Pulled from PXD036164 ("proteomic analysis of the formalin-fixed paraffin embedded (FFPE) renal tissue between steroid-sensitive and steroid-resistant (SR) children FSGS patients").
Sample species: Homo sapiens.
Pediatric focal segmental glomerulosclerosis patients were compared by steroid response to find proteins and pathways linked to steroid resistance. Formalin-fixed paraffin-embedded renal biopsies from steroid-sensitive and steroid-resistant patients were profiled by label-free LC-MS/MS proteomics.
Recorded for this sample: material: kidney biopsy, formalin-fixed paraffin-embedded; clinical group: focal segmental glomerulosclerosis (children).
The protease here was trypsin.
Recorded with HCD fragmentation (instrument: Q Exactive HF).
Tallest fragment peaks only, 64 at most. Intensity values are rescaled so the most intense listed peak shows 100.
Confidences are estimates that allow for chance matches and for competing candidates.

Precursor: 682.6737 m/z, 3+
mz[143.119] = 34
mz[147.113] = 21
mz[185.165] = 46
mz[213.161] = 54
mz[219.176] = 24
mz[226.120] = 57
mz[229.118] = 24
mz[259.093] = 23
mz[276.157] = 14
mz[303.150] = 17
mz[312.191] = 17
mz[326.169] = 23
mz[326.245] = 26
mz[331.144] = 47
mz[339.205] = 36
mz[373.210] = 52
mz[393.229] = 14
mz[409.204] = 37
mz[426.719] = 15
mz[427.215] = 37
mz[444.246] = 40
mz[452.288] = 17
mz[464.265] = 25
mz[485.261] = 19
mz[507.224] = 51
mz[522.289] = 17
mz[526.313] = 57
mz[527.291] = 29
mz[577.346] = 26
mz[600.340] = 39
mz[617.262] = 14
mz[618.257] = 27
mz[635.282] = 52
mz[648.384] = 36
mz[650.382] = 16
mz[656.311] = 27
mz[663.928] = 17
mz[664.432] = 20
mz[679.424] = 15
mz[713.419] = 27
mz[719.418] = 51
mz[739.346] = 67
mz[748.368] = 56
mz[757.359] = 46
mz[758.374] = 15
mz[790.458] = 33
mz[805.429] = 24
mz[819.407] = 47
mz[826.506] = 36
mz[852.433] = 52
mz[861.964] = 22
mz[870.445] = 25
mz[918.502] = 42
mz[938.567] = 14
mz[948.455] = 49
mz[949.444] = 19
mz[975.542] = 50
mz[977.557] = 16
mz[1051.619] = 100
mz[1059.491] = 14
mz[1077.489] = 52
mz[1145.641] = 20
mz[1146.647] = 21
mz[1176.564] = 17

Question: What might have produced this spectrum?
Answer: (+57.02)-IC(+57.02)PVETLVEEAIQC(+57.02)AEK
Confidence: high

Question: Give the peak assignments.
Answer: y_1 +K (147.113); y_2 +E (276.157); y_4 +C(+57.02)A (507.224); y_5 +Q (635.282); y_6 +I (748.368); y_7 +A (819.407); y_8 +E (948.455); y_9 +E (1077.489); y_10 +V (1176.564); b_2 +(+57.02)-IC(+57.02) (331.144); b_5 +PVE (656.311); b_6 +T (757.359); b_7 +L (870.445); y_5-NH3 (618.257); y_9-H2O (1059.491); b_6-H2O (739.346); b_7-H2O (852.433); a_1 (143.119); a_2 (303.150)

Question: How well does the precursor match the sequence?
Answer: The mass error is +9.0 ppm, as the calculated m/z is 682.6676.

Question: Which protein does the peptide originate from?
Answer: Enoyl-CoA hydratase, mitochondrial (ECHS1, P30084), residues 212 to 228.